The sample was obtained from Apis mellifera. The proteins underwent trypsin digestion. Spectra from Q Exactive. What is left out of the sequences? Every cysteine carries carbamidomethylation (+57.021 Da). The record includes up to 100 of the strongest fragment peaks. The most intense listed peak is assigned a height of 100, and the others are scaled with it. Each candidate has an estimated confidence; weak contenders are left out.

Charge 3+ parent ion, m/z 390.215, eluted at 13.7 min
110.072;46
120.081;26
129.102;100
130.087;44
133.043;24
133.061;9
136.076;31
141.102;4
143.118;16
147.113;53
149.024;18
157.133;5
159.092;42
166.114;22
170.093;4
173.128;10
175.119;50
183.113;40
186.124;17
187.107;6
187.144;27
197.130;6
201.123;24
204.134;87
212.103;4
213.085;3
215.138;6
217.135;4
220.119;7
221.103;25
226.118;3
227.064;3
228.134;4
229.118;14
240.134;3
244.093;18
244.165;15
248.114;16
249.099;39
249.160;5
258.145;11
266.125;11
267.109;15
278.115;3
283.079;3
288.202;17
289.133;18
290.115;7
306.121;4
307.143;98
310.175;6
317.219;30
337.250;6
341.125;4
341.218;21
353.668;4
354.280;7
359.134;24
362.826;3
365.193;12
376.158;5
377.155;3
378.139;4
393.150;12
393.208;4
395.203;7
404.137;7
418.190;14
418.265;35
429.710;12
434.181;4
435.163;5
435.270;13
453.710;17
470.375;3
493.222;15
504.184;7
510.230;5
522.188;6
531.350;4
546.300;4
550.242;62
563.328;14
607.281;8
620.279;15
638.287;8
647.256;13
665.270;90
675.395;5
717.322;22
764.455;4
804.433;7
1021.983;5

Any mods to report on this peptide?
The answer is no.

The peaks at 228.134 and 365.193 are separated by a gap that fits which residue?
Measured gap 137.059 versus residue mass 137.059: a match to histidine (H).

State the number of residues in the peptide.
Peptide length = 11 residues.

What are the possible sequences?
VQHEGSLTIGK (near certain, 99%)

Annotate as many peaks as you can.
129.10  y1-H2O
204.13  y2
147.11  y1
110.07  Imm-H
130.09  y1-NH3
418.27  y4
317.22  y3
201.12  y4-NH3++
186.12  y2-H2O
620.28  b6-H2O
365.19  b3
258.15  int(GSL)
638.29  b6
187.11  y2-NH3
675.40  y7
531.35  y5
228.13  b2
240.13  int(GSL-H2O)